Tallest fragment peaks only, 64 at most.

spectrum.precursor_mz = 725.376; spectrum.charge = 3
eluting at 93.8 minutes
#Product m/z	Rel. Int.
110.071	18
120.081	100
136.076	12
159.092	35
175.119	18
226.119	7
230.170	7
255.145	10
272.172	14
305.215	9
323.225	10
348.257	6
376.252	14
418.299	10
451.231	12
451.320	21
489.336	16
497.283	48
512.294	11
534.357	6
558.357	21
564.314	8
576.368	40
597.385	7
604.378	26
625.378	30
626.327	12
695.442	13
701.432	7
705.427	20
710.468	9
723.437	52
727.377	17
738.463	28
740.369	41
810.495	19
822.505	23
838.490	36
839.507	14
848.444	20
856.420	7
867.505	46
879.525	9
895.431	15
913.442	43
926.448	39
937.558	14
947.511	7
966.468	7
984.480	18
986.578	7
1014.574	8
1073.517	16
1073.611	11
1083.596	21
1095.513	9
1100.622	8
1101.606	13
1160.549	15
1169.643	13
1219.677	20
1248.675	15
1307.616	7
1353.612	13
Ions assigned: 120.081 Imm-F, 159.092 Imm-W, 175.119 y1, 226.119 PQ internal, 255.145 y2-NH3, 272.172 y2, 497.283 y4, 512.294 b4, 597.385 a5, 625.378 b5, 626.327 y5, 710.468 a6, 738.463 b6, 740.369 y6, 839.507 a7, 867.505 b7, 926.448 y7, 986.578 a8, 1014.574 b8, 1073.517 y8, 1073.611 a9, 1083.596 b9-H2O, 1101.606 b9, 1160.549 y9, 1248.675 b10, 1307.616 y10
Possible sequences:
1) RNQLLLEFSFWNEPQPR, 99%
PTMs: none
Calculated mass: 2173.1069 Da
Share of listed intensity explained: 48%
Bond coverage: 12 of 16
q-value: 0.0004
Neutral mass: 2173.106 Da

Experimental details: The biological source of the sample is Rattus norvegicus. Experimental condition: material: hippocampus; time: young adult (8 weeks old at start); tmt mix: ethanol gavage and water gavage rats; fraction: 5. The digest was prepared with trypsin. Recorded on Q Exactive HF.